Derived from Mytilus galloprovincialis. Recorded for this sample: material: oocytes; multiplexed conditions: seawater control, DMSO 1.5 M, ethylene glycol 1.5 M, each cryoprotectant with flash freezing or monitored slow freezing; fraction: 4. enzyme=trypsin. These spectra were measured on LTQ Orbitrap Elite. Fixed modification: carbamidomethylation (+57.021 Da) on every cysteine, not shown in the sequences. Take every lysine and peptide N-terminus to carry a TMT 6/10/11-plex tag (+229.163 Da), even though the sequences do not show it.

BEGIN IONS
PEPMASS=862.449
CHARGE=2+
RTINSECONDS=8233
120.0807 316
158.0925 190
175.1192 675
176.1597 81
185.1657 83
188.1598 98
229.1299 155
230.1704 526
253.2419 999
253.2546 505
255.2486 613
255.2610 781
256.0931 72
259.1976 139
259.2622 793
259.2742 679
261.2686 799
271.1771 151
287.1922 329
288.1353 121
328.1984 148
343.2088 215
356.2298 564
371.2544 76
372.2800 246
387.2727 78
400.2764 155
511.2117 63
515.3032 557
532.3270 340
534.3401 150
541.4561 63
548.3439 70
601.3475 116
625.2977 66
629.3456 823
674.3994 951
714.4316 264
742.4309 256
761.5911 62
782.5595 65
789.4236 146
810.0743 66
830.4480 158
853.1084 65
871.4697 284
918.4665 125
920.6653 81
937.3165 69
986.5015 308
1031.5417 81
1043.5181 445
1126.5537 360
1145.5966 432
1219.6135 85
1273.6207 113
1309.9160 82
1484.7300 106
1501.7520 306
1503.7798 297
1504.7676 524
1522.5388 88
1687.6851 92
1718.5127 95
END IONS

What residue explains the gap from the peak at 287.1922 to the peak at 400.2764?
gap=113.0842; residue=leucine or isoleucine (L/I); residue mass=113.0841

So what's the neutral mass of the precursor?
Neutral mass: 1722.883 Da; formula: (m/z − 1.00728) × 2.

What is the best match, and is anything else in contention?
{"GLDNIEDGM(ox)FVLR": "very high, 99%"}

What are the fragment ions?
- y6-64, 674.3994
- b4, 629.3456
- y1, 175.1192
- b3, 515.3032
- cleaved tag, 230.1704
- b8, 1043.5181
- y10-64, 1145.5966
- b9-64, 1126.5537
- b1, 287.1922
- imm. F, 120.0807
- b7, 986.5015
- b6, 871.4697
- a5, 714.4316
- b5, 742.4309
- a2, 372.2800
- y1-17, 158.0925
- precursor-64^2, 830.4480
- b2, 400.2764
- y2-17, 271.1771
- y4, 534.3401
- y7-64, 789.4236
- a1, 259.1976
- y8-64, 918.4665
- a4, 601.3475
- b10-64, 1273.6207
- y3, 387.2727

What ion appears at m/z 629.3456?
The ion at m/z 629.3456 is b4, corresponding to the first 4 residues (GLDN), charge 1+.

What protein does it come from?
Leucine-rich PPR motif-containing protein, mitochondrial (MGAL_10B060224, A0A8B6CJW3), residues 107 to 119.

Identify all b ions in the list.
b1, b2, b3, b4, b5, b6, b7 and b8.